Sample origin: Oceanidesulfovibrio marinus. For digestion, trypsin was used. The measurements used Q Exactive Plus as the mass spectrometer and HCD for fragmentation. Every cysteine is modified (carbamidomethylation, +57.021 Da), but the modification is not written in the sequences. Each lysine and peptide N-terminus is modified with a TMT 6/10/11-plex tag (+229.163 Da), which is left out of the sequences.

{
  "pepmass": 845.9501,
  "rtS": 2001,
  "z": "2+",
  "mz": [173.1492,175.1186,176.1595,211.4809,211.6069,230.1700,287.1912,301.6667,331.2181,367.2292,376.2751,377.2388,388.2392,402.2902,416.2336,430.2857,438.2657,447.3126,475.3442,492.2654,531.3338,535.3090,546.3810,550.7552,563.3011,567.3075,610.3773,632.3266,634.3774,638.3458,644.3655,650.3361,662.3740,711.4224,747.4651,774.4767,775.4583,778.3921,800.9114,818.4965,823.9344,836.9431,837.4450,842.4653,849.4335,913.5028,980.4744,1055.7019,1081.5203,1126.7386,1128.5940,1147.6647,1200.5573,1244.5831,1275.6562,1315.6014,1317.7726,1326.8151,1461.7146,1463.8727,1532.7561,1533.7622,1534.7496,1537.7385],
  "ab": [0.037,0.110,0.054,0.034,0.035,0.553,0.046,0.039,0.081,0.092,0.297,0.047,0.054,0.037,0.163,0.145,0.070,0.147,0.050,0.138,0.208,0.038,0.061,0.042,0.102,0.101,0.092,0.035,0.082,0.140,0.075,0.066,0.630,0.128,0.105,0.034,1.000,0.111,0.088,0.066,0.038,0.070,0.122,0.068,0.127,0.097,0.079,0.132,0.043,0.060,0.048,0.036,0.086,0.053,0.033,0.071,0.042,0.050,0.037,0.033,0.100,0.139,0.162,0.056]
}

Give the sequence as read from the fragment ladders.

The precursor ion at m/z 845.9501 carries charge 2+, so its neutral mass is 1689.886 Da.

y ions read from the C-terminal end; the starting point is water plus a proton (19.018):
y1 376.2751: +357.2573 = K(+229.16)
y2 447.3126: +71.0375 = A
y3 610.3773: +163.0647 = Y
y4 711.4224: +101.0451 = T
y5 842.4653: +131.0429 = M
y6 913.5028: +71.0375 = A
y8 1128.5940: +215.0912 = possibly N + T, or Q + S (order not shown)
y9 1275.6562: +147.0622 = F
From the last y ion to the intact peptide (MH+): 415.24 = possibly W, or A + D, or E + G, after taking off the terminal +229.16 (order not shown)

From a start of one proton (1.007), the b ions read from the N-terminal end:
b1 287.1912: +286.1839 = G with the terminal +229.16
b2 416.2336: +129.0424 = E
b3 563.3011: +147.0675 = F
b4 650.3361: +87.0350 = S
b5 778.3921: +128.0560 = Q
b6 849.4335: +71.0414 = A
b7 980.4744: +131.0409 = M
b8 1081.5203: +101.0459 = T
b9 1244.5831: +163.0628 = Y
b10 1315.6014: +71.0183 = A
From the last b ion up to MH+ less water: 357.28 = K(+229.16)

Sequence matched: GEFSQAMTYAK (theoretical mass 1689.880 Da).

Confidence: 0.99
Peak assignments: 230.1700 tag ion | 287.1912 b1 | 376.2751 y1 | 388.2392 a2 | 416.2336 b2 | 430.2857 y2-NH3 | 447.3126 y2 | 535.3090 a3 | 563.3011 b3 | 610.3773 y3 | 632.3266 b4-H2O | 650.3361 b4 | 711.4224 y4 | 778.3921 b5 | 836.9431 precursor-H2O++ | 837.4450 precursor-NH3++ | 842.4653 y5 | 849.4335 b6 | 913.5028 y6 | 980.4744 b7 | 1081.5203 b8 | 1128.5940 y8 | 1244.5831 b9 | 1275.6562 y9 | 1315.6014 b10